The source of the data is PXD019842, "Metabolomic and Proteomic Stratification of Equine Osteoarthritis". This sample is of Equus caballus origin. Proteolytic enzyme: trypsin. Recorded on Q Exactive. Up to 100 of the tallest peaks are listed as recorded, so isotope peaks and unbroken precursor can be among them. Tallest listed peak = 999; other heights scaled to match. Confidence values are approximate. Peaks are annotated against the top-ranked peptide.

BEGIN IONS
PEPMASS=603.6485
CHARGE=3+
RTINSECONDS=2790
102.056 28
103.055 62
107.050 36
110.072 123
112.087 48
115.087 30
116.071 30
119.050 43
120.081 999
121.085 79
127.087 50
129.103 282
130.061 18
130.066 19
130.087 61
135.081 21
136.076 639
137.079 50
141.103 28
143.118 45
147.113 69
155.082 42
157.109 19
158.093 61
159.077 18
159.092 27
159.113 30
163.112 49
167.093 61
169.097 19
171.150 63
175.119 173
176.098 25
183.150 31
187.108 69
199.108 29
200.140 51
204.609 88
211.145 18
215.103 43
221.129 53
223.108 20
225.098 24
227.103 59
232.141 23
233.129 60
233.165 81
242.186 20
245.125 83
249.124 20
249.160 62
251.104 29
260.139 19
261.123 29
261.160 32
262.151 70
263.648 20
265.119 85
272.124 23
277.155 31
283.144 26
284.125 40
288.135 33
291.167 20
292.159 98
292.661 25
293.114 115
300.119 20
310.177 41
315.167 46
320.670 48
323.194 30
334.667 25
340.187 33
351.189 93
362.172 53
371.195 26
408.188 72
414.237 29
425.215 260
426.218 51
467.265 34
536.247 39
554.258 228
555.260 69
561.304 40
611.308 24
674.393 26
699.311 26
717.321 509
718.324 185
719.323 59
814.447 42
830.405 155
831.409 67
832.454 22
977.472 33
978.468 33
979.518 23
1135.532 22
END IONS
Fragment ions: 175.12: y1 +R, 262.15: y2 +S, 425.22: y3 +Y, 554.26: y4 +E, 717.32: y5 +Y, 830.41: y6 +L, 977.47: y7 +F, 200.14: b2 +AK, 315.17: b3 +D, 414.24: b4 +V, 561.30: b5 +F, 674.39: b6 +L, 832.45: b8 +GT, 979.52: b9 +F, 157.11: y1-H2O, 158.09: y1-NH3, 245.13: y2-NH3, 408.19: y3-NH3, 536.25: y4-H2O, 699.31: y5-H2O, 199.11: b4-NH3 2+, 814.45: b8-H2O, 159.08: int. GT, 187.11: int. DV-CO, 215.10: int. DV, 221.13: int. TF-CO, 223.11: int. YS-CO, 233.17: int. FL-CO, 249.12: int. TF, 249.16: int. LY-CO, 251.10: int. YS, 261.16: int. FL, 265.12: int. YE-CO, 277.16: int. LY, 293.11: int. YE, 362.17: int. DVF, 102.06: immonium E, 112.09: immonium R-NH3, 120.08: immonium F, 136.08: immonium Y, 121.09: immonium F 13C, 137.08: immonium Y 13C, 426.22: y3 13C, 555.26: y4 13C, 718.32: y5 13C, 719.32: y5 13C2, 831.41: y6 13C, 978.47: y7 13C
Sequences that fit:
  AKDVFLGTFLYEYSR, 99%
Mods: none; Backbone bonds with an ion: 12 of 14; Protein's organism: Equus caballus; Observed mass: 1807.924 Da; Cleavage: one end was not made by the enzyme; Order not shown by the fragments: A1-K2, G7-T8